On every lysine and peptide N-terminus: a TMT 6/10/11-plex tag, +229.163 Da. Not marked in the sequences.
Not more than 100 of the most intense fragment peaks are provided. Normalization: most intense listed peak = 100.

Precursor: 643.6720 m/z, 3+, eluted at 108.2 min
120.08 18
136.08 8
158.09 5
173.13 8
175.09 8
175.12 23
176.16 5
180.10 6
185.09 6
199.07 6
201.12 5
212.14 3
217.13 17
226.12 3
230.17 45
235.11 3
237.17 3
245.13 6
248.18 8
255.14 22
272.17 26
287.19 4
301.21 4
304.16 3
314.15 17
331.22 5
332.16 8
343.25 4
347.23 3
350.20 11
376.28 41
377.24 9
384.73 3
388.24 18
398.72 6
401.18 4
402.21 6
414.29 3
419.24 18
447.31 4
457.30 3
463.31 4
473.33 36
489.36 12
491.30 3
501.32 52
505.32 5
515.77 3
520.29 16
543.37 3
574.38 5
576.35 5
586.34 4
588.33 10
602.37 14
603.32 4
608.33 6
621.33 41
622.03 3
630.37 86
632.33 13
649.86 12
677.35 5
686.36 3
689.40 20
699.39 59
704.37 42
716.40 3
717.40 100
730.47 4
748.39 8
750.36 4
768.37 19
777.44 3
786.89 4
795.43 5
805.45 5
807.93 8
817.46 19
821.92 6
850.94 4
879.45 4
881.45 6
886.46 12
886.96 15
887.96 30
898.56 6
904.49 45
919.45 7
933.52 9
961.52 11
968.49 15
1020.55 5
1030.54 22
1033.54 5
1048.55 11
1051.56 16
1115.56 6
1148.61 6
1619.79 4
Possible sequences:
#1 TGIESPFSLM(ox)TTFPR | firm, 99%
Mods: oxidation on M10
Elemental formula: C84[13C]4H138N19[15N]O26S
Theoretical neutral mass: 1927.9916 Da
Error: +1.3 ppm
Share of listed intensity explained: 71%
Bond coverage: 14 of 14
Neutral mass: 1927.994 Da
Order taken from the database: none
Ion assignments: 717.40 b(5); 630.37 b(4); 699.39 b(5)-H2O; 501.32 b(3); 904.49 y(8)-CH4SO; 230.17 intact tag; 704.37 y(6)-CH4SO; 621.33 y(5); 473.33 a(3); 272.17 y(2); 175.12 y(1); 1030.54 b(8)-H2O; 255.14 y(2)-NH3; 689.40 a(5); 817.46 y(7)-CH4SO; 768.37 y(6); 419.24 y(3); 388.24 b(2); 120.08 immonium F; 314.15 int SPF-H2O; 217.13 int PF-CO; 520.29 y(4); 1051.56 y(9)-CH4SO; 968.49 y(8); 602.37 a(4); 961.52 b(7); 1048.55 b(8); 933.52 a(7); 173.13 int SL-CO; 332.16 int SPF; 245.13 int PF; 1115.56 y(9); 881.45 y(7); 1148.61 y(10)-CH4SO; 185.09 int SP; 402.21 y(3)-NH3; 158.09 y(1)-NH3; 1020.55 a(8); 331.22 b(1); 201.12 int SL; 750.36 y(6)-H2O; 603.32 y(5)-H2O; 235.11 int FS

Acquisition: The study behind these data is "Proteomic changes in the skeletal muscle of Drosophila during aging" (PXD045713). Sample organism: Drosophila melanogaster. The sample: run type: fraction series; strain: w1118; material: thorax (skeletal muscle), male; mixed conditions: age 1 week and 8 weeks; fraction: 9. Cleaved with trypsin. MS2 spectra: HCD, acquired on Orbitrap Fusion.